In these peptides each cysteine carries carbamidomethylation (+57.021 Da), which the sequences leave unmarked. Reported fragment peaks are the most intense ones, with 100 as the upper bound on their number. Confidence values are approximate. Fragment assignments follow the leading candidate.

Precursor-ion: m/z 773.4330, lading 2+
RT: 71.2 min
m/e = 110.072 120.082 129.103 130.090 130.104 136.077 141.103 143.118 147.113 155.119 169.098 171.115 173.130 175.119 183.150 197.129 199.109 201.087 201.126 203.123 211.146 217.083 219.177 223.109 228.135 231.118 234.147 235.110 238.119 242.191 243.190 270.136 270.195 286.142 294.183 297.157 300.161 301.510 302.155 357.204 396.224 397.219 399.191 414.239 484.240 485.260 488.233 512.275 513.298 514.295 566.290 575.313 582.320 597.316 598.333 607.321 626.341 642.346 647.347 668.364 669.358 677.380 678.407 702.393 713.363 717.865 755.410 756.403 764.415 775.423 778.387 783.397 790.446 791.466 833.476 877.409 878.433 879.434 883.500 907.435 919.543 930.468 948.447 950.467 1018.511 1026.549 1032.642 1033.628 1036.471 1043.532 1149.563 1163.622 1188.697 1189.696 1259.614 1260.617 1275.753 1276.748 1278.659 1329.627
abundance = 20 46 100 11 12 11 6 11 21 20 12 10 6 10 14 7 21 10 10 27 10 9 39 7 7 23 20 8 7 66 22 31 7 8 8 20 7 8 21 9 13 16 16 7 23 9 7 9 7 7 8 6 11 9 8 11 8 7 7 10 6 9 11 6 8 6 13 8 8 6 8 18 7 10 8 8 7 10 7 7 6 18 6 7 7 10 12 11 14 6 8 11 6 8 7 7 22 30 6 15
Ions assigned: 147.113 (y1) | 234.147 (y2) | 566.290 (y6) | 713.363 (y7) | 1026.549 (y10) | 1163.622 (y11) | 582.320 (y11 2+) | 199.109 (b2) | 607.321 (b6) | 833.476 (b8) | 129.103 (y1-H2O) | 702.393 (b7-H2O) | 171.115 (a2) | 764.415 (prec-H2O 2+) | 110.072 (immonium H) | 120.082 (immonium F)
Peptide call: [Formyl]-IGAIHSLIFGGFASK
Reliability: 70%
Precursor neutral mass: 1544.851 Da

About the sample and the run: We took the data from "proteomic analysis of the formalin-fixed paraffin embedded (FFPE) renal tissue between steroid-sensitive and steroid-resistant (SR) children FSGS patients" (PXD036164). The sample is from Homo sapiens. Conditions of this sample: material: kidney biopsy, formalin-fixed paraffin-embedded; clinical group: focal segmental glomerulosclerosis (children). Proteolysis was carried out with trypsin. Spectra from Q Exactive HF, fragmentation method HCD.